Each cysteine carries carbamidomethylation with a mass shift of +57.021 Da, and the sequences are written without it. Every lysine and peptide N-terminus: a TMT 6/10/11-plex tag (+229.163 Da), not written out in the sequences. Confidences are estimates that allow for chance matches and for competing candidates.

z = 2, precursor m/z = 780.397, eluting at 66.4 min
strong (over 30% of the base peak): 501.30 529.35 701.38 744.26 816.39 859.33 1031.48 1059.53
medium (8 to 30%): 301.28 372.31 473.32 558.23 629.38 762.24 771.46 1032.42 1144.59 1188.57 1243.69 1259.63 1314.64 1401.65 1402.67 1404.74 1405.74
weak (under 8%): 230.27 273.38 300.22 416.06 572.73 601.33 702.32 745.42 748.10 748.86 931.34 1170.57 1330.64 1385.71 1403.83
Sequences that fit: {"AAEGADDGDLVAAR": "99%"}
Mods: only the fixed ones | Molecular formula: C61[13C]4H107N18[15N]O25 | Monoisotopic mass: 1558.7790 Da | Bonds covered: 12 of 13 | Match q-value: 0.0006 | Protein: Dynein-1-alpha heavy chain (PAPYR_6141, A0ABQ8UIC2) | Neutral mass: 1558.779 Da | Order taken from the database: G8-D9
Fragment matches: 529.35 [y5], 701.38 [y7], 816.39 [y8], 931.34 [y9], 1059.53 [y11], 1188.57 [y12], 1259.63 [y13], 301.28 [b1], 372.31 [b2], 501.30 [b3], 558.23 [b4], 629.38 [b5], 744.26 [b6], 859.33 [b7], 1031.48 [b9], 1144.59 [b10], 1243.69 [b11], 1314.64 [b12], 1385.71 [b13], 300.22 [y3-NH3], 1170.57 [y12-H2O], 273.38 [a1], 473.32 [a3], 601.33 [a5], 771.46 [p-H2O^2], 702.32 [y7 13C], 745.42 [b6 13C], 1032.42 [b9 13C]

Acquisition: The sample was obtained from Paratrimastix pyriformis. Experimental condition: material: cells; tmt channels: differential centrifugation subcellular fractions (LOPIT). Digestion protease: trypsin. Mass spectrometer Orbitrap Fusion, fragmentation CID. Fragment masses are of low resolution, good to about 0.5 m/z.